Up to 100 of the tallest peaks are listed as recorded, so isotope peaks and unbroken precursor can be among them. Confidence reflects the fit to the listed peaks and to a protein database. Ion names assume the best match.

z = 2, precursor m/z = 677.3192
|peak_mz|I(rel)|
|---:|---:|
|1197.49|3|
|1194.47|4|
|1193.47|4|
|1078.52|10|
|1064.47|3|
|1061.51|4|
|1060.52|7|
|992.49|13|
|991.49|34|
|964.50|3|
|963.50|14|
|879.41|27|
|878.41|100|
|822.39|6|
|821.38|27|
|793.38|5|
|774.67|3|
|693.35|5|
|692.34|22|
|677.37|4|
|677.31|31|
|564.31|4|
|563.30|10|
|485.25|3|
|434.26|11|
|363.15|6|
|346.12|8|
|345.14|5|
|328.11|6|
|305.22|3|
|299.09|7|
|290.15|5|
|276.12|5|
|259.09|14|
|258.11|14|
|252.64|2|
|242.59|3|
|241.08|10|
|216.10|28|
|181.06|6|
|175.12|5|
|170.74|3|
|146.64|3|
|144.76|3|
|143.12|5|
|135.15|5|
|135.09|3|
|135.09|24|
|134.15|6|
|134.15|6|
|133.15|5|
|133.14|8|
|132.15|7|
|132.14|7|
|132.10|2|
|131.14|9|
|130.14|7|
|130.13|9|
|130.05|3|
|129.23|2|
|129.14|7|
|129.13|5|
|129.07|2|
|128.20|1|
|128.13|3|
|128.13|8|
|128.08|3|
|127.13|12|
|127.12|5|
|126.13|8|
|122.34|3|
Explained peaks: reporter 126.13 | reporter 127.12 | reporter 127.13 | reporter 128.13 | reporter 128.13 | reporter 129.13 | reporter 129.14 | y1-H2O 130.05 | reporter 130.13 | reporter 130.14 | reporter 131.14 | reporter 132.14 | reporter 132.15 | reporter 133.14 | reporter 133.15 | reporter 134.15 | reporter 134.15 | reporter 135.15 | int(SQ) 216.10 | y2-H2O 258.11 | y2-NH3 259.09 | y2 276.12 | tag ion 305.22 | y3-H2O 345.14 | y3-NH3 346.12 | y3 363.15 | b1 434.26 | b2 563.30 | b2 iso1 564.31 | b3 692.34 | b3 iso1 693.35 | a4 793.38 | b4 821.38 | b4 iso1 822.39 | b5 878.41 | b5 iso1 879.41 | a6 963.50 | a6 iso1 964.50 | b6 991.49 | b6 iso1 992.49 | b7-H2O 1060.52 | b7 1078.52
Possible peptides:
  [TMTpro]-EEEEGISQE (confidence 99%)
Modifications: a TMTpro tag on the N-terminus | Elemental formula: C49[13C]7H89N11[15N]2O25 | Mass error: -2.2 ppm | Cleavages seen: 7 of 8 | Protein: High mobility group protein HMG-I/HMG-Y (HMGA1, P17096) | Residues: 93-101 | Peptide ends: one end was not made by the enzyme

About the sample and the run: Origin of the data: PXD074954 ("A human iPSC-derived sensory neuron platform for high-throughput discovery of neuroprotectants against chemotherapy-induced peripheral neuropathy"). The material is from Homo sapiens. Conditions of this sample: run type: fraction series; extract: Fe-NTA phosphopeptide enrichment; fraction: 1. Digested with trypsin. Spectra were acquired by HCD fragmentation; the instrument was Orbitrap Ascend.